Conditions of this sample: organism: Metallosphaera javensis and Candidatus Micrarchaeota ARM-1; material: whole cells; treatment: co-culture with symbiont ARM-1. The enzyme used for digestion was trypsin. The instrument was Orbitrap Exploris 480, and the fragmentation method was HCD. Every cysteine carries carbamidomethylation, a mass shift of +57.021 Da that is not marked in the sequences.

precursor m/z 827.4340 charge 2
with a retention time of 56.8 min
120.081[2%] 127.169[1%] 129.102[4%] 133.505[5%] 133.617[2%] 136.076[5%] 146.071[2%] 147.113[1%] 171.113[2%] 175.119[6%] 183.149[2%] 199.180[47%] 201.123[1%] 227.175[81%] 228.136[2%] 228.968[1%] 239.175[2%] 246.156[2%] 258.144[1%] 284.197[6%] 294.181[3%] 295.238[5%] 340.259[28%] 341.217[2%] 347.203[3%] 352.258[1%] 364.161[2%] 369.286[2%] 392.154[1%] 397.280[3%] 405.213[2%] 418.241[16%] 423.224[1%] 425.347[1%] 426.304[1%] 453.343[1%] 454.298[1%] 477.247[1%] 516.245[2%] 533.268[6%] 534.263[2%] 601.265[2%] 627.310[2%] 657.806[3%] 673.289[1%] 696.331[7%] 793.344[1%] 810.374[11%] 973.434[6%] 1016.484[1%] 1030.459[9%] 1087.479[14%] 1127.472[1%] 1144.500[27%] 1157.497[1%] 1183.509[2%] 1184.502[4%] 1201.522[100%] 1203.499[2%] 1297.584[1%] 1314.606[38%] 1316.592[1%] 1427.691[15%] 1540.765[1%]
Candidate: ILLLGGGGYNYDATAR, probability 0.99
PTMs: none
Monoisotopic mass: 1652.8522 Da
Precursor mass error: +0.7 ppm
Cleavages seen: 15 of 15
Observed mass: 1652.853 Da
Order not shown by the fragments: none
Ion assignments:
120.081[2%] [n/a] 127.169[1%] [n/a] 129.102[4%] [n/a] 133.505[5%] [n/a] 133.617[2%] [n/a] 136.076[5%] [immonium Y] 146.071[2%] [n/a] 147.113[1%] [n/a] 171.113[2%] [int(LG)] 175.119[6%] [y(1)] 183.149[2%] [n/a] 199.180[47%] [a(2)] 201.123[1%] [n/a] 227.175[81%] [b(2)] 228.136[2%] [int(LGG)] 228.968[1%] [n/a] 239.175[2%] [n/a] 246.156[2%] [y(2)] 258.144[1%] [n/a] 284.197[6%] [int(LLG)] 294.181[3%] [n/a] 295.238[5%] [n/a] 340.259[28%] [b(3)] 341.217[2%] [int(LLGG)] 347.203[3%] [y(3)] 352.258[1%] [n/a] 364.161[2%] [n/a] 369.286[2%] [n/a] 392.154[1%] [int(GGYN)] 397.280[3%] [int(LLLG)] 405.213[2%] [n/a] 418.241[16%] [y(4)] 423.224[1%] [n/a] 425.347[1%] [a(4)] 426.304[1%] [n/a] 453.343[1%] [b(4)] 454.298[1%] [n/a] 477.247[1%] [n/a] 516.245[2%] [y(5)-17] 533.268[6%] [y(5)] 534.263[2%] [n/a] 601.265[2%] [y(12)^2+] 627.310[2%] [n/a] 657.806[3%] [y(13)^2+] 673.289[1%] [n/a] 696.331[7%] [y(6)] 793.344[1%] [y(7)-17] 810.374[11%] [y(7)] 973.434[6%] [y(8)] 1016.484[1%] [n/a] 1030.459[9%] [y(9)] 1087.479[14%] [y(10)] 1127.472[1%] [y(11)-17] 1144.500[27%] [y(11)] 1157.497[1%] [n/a] 1183.509[2%] [y(12)-18] 1184.502[4%] [y(12)-17] 1201.522[100%] [y(12)] 1203.499[2%] [n/a] 1297.584[1%] [y(13)-17] 1314.606[38%] [y(13)] 1316.592[1%] [n/a] 1427.691[15%] [y(14)] 1540.765[1%] [y(15)]